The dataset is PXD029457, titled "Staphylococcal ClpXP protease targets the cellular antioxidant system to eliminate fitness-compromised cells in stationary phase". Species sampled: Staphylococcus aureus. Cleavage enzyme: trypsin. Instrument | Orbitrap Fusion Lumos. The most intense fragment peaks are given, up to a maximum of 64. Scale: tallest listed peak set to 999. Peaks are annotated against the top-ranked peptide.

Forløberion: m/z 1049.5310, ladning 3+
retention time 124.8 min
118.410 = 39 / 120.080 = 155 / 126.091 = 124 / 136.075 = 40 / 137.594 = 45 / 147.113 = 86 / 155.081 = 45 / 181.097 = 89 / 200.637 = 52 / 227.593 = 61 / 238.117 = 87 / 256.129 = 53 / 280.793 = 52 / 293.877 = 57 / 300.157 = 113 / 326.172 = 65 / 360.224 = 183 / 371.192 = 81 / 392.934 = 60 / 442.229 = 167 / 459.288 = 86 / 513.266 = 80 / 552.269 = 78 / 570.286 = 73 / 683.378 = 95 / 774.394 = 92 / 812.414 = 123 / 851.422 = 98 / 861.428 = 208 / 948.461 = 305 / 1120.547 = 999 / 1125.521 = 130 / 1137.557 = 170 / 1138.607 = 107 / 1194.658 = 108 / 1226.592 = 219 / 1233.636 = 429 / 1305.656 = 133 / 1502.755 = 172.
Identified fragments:
147.113: y1
360.224: y4
459.288: y5
774.394: y8
861.428: y9
948.461: y10
1120.547: y12
1233.636: y13
1502.755: y16
442.229: b4
513.266: b5
570.286: b6
683.378: b7
812.414: b8
1226.592: b12
851.422: b9-H2O
155.081: GP internal
238.117: TGP-H2O internal
256.129: TGP internal
300.157: EK[+42.0106] internal
371.192: AEK[+42.0106] internal
120.080: imm. F
126.091: imm. K(ac)-NH3
Top hit: AAEK[+42.0106]AGIEGLDEFLTGPTAIATSSEDAVAAAK [0.35]; else anything else [0.65]
Precursor neutral mass: 3145.571 Da